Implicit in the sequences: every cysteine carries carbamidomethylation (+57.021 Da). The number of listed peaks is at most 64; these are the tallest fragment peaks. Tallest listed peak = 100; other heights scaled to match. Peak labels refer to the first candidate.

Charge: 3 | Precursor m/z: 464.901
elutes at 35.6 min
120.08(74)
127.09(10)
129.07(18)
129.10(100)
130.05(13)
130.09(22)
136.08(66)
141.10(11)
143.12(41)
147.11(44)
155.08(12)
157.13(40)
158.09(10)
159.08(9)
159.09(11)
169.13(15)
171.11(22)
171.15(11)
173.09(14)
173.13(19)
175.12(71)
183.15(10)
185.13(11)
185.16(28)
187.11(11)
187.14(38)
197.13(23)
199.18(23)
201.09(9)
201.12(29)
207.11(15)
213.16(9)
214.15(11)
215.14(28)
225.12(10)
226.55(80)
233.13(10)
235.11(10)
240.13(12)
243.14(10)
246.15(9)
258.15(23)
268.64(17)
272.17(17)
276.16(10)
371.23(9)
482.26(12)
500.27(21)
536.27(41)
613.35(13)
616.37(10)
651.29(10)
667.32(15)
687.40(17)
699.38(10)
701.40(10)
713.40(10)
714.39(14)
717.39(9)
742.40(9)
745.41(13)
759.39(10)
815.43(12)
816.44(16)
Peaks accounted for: y(1)+ +K at 147.11 | y(2)+ +E at 276.16 | y(4)+ +PY at 536.27 | y(4)++ at 268.64 | y(5)+ +D at 651.29 | b(2)+ +KE at 258.15 | b(3)+ +I at 371.23 | b(4)+ +E at 500.27 | b(5)+ +L at 613.35 | b(6)+ +E at 742.40 | y(1)-H2O+ at 129.10 | y(1)-NH3+ at 130.09 | b(2)-H2O+ at 240.13 | b(4)-H2O+ at 482.26 | imm Y at 136.08
Plausible peptides: {"KEIELEDPYEK": "very high"}
Molecular formula: C62H97N13O23; Share of listed intensity explained: 30%; Cleavages seen: 8 of 10; Neutral mass: 1391.681 Da; Specificity: one end was not made by the enzyme; Residues whose order the peaks leave open: K1-E2, P8-Y9

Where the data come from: Recorded for this sample: material: tomb wall material. The sample was digested using trypsin. Mass spectrometer: Orbitrap Exploris 480.